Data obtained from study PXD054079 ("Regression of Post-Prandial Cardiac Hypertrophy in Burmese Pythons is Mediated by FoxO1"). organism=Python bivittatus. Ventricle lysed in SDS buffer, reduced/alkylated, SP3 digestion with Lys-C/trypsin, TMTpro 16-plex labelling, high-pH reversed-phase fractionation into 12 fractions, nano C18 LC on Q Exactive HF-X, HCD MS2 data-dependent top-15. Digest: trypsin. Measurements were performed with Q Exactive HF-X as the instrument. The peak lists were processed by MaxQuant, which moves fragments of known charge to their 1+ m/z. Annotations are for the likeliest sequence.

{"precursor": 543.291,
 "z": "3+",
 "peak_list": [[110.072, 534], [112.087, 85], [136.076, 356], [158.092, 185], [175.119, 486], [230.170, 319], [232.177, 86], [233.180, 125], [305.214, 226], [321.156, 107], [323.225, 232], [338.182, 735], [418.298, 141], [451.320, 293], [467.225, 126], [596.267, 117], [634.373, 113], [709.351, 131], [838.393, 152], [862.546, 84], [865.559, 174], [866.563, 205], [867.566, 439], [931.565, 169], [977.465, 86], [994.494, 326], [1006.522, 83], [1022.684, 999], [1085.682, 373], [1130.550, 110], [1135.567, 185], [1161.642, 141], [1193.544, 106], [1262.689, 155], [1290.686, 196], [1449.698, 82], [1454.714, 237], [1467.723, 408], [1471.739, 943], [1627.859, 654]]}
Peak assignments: 175.119: y1 +R | 338.182: y2 +Y | 467.225: y3 +E | 596.267: y4 +E | 709.351: y5 +L | 838.393: y6 +E | 994.494: y7 +R | 418.298: b1 +[+304.2071]-L | 634.373: b3 +TD | 1161.642: b7 | 1290.686: b8 +E | 158.092: y1-NH3 | 321.156: y2-NH3 | 977.465: y7-NH3 | 1193.544: y9-NH3 | 1262.689: a8 | 1627.859: precursor | 112.087: imm(R-NH3) | 136.076: imm(Y) | 305.214: cleaved tag
Likeliest peptide: [+304.2071]-LTDRELEEYR
Probability correct: 99%
Molecular formula: C64[13C]7H115N17[15N]2O24 | Monoisotopic mass: 1626.8538 Da | Intensity explained: 43% | Cleavages seen: 8 of 9 | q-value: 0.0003 | Protein: Alpha-adducin (ADD1, A0A9F2R4E5) | Residues: 597-606 | Taxon: Python bivittatus | Neutral mass: 1626.851 Da | Stretches of unproven order: T2-D3